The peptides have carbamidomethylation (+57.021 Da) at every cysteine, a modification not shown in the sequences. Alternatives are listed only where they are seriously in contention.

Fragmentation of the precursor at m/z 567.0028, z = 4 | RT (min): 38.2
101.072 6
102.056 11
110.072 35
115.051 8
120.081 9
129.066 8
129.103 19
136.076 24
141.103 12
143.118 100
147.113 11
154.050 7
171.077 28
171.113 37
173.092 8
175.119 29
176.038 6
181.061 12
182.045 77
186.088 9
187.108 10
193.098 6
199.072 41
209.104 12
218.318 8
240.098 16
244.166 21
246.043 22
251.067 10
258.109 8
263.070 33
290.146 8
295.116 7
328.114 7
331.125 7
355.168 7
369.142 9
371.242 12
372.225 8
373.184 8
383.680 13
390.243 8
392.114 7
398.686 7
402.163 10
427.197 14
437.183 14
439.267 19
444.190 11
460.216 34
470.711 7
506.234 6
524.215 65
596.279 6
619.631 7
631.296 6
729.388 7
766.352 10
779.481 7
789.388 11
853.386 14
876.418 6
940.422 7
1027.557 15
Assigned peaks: {"y1 +R": 175.119, "y2 +D": 290.146, "y3 +M(+15.99)": 437.183, "y4 +S": 524.215, "y5 +K(+114.04)": 766.352, "y5^2": 383.680, "y6 +S": 853.386, "y6^2": 427.197, "y7 +S": 940.422, "y7^2": 470.711, "y8^2 +A": 506.234, "b2 +DM(+15.99)": 263.070, "b3 +E": 392.114, "y3-64": 373.184, "y4-64": 460.216, "y6-64": 789.388, "y7-64": 876.418, "b2-64": 199.072, "b3-64": 328.114, "imm(Q)": 101.072, "imm(E)": 102.056, "imm(H)": 110.072}
Ranked matches: {"DM(+15.99)EQELAHAVNASSK(+114.04)SM(+15.99)DR": "99%"}
Modified residues: oxidation on M2, a diglycine remnant of ubiquitin on K15 and oxidation on M17; Theoretical neutral mass: 2263.9798 Da; Explained intensity: 38%; Backbone bonds with an ion: 10 of 18; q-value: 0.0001; Taxon: Homo sapiens

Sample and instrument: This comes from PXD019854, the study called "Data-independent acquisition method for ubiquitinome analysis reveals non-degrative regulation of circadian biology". organism=Homo sapiens. The study develops a data-independent acquisition workflow for antibody-enriched diGly (ubiquitin remnant) peptides and applies it to TNF signaling and the circadian ubiquitinome in human cell lines. The sample: strain: U2OS; material: cells; treatment: MG132 (proteasome inhibitor); dose: 10 µM; time: 4 h; medium: DMEM with 10% fetal bovine serum; extract: diGly (K-ε-GG) antibody enrichment; fraction: pool P2. Enzyme: trypsin. The peptide ions were fragmented by HCD; the mass spectrometer was Q Exactive.